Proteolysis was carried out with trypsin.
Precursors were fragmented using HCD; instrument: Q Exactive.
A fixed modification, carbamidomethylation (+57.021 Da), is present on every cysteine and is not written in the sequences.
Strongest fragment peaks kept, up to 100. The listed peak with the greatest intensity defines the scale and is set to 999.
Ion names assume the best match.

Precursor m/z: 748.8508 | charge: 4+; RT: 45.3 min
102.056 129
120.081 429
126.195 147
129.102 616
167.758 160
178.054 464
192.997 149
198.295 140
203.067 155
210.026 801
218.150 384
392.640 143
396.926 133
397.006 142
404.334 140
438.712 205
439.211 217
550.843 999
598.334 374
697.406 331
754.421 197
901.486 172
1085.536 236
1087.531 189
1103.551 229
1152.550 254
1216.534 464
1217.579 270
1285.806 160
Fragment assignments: 218.150 = y(2); 438.712 = y(8)^2; 1216.534 = y(11); 598.334 = b(5); 697.406 = b(6); 754.421 = b(7); 901.486 = b(8); 1103.551 = b(10); 129.102 = y(1)-H2O; 1152.550 = y(11)-CH4SO; 1085.536 = b(10)-H2O; 102.056 = imm(E); 120.081 = imm(F); 439.211 = y(8)^2 M+1
Sequence: FLTHVVGFDSVDDESKPENPM(ox)LDADAK (confidence 90%)
Mods: oxidation on M21
Chemical formula: C130H198N32O47S
Matched intensity: 50%
Precursor neutral mass: 2991.374 Da
Residues the ladder does not order: F1-V5, D9-S10, V11-K16, P17-N19, P20-D25, A26-K27